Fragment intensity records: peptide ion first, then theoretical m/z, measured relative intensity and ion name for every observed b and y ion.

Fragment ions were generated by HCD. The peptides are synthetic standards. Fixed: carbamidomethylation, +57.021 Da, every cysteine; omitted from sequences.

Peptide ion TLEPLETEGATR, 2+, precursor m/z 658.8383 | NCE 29
175.119 2 y1
215.139 53 b2
276.167 3 y2
344.182 18 b3
347.204 1 y3
404.225 12 y4
438.725 2 y8 2+
441.234 2 b4
487.251 70 y9 2+
533.268 9 y5
551.772 7 y10 2+
634.315 26 y6
683.361 1 b6
763.358 23 y7
876.442 9 y8
973.495 100 y9
1102.537 21 y10

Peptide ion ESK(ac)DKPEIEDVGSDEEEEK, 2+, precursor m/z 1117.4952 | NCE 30
147.113 7 y1
276.155 21 y2
387.187 33 b3
405.198 19 y3
502.214 18 b4
534.241 16 y4
630.309 5 b5
663.283 31 y5
778.310 10 y6
802.844 4 y14 2+
856.405 6 b7
865.342 13 y7
866.892 34 y15 2+
922.364 45 y8
924.405 5 y16 2+
969.489 6 b8
1009.458 15 y17 2+
1021.432 46 y9
1052.974 11 y18 2+
1098.531 6 b9
1136.459 24 y10
1213.558 22 b10
1265.502 23 y11
1312.627 13 b11
1378.586 17 y12
1507.628 4 y13
1571.707 7 b14
1604.681 100 y14

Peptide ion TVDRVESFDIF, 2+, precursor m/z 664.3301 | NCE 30
166.086 30 y1
201.123 13 b2
279.170 9 y2
394.197 1 y3
472.251 3 b4
525.249 13 b9 2+
571.320 3 b5
700.362 13 b6
787.394 8 b7
934.463 7 b8
1049.490 100 b9
1127.537 2 y9
1162.574 14 b10

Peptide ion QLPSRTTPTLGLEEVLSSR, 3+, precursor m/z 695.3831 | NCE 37
175.119 16 y1
242.150 15 b2
262.151 6 y2
342.195 2 b6 2+
349.183 18 y3
426.235 2 b4
462.267 26 y4
561.336 28 y5
576.822 2 b11 2+
690.378 36 y6
784.431 5 b7
819.421 39 y7
873.473 5 y16 2+
922.000 100 y17 2+
932.505 9 y8
955.515 2 b18 2+
978.542 3 y18 2+
982.532 5 b9
989.526 36 y9
1095.616 3 b10
1102.610 8 y10
1152.637 7 b11
1203.658 3 y11
1300.711 8 y12
1502.806 2 y14

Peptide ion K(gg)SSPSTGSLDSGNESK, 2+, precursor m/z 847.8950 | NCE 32
147.113 3 y1
234.145 17 y2
330.177 28 b2
363.187 6 y3
417.209 52 b3
477.230 4 y4
534.252 12 y5
591.268 1 y12 2+
601.294 3 b5
621.284 42 y6
639.794 12 y13 2+
683.310 9 y14 2+
702.342 5 b6
736.311 25 y7
759.363 1 b7
846.395 3 b8
849.395 12 y8
936.427 13 y9
959.479 4 b9
993.448 37 y10
1074.506 6 b10
1094.496 26 y11
1161.538 2 b11
1181.528 19 y12
1218.560 2 b12
1278.581 100 y13
1365.613 50 y14
1452.645 18 y15

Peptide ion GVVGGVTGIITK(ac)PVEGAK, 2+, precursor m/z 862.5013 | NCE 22
147.113 4 y1
157.097 1 b2
256.166 6 b3
275.171 13 y3
313.187 9 b4
370.208 18 b5
404.214 9 y4
469.277 48 b6
570.325 38 b7
600.335 96 y6
627.346 14 b8
628.366 10 y12 2+
677.901 4 y13 2+
706.411 5 y14 2+
734.922 22 y15 2+
740.430 57 b9
770.441 43 y7
784.456 39 y16 2+
853.514 68 b10
871.488 76 y8
954.562 21 b11
984.572 100 y9
1097.656 22 y10
1124.667 41 b12
1154.678 71 y11
1255.726 92 y12
1320.789 5 b14
1354.794 9 y13
1411.816 7 y14
1449.831 5 b15
1468.837 10 y15
1577.890 1 b17

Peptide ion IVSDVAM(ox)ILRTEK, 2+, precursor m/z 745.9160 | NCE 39
147.113 43 y1
213.160 100 b2
276.155 5 y2
300.192 13 b3
377.203 11 y3
415.219 41 b4
489.276 8 y8 2+
514.287 5 b5
533.304 35 y4
538.810 8 y9 2+
596.324 4 y10 2+
608.342 4 b11 2+
639.840 9 y11 2+
646.388 35 y5
689.374 5 y12 2+
759.472 44 y6
906.508 19 y7
977.545 41 y8
1076.613 19 y9
1191.640 8 y10
1215.677 52 b11
1278.672 39 y11
1377.741 5 y12

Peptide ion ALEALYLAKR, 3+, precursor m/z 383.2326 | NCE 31
175.119 42 y1
185.128 33 b2
244.171 4 y4 2+
303.214 13 y2
314.171 21 b3
325.703 30 y5 2+
374.251 57 y3
382.245 21 y6 2+
417.763 18 y7 2+
482.285 25 y8 2+
487.335 86 y4
538.827 4 y9 2+
650.398 100 y5
763.482 35 y6
834.520 18 y7
963.562 3 y8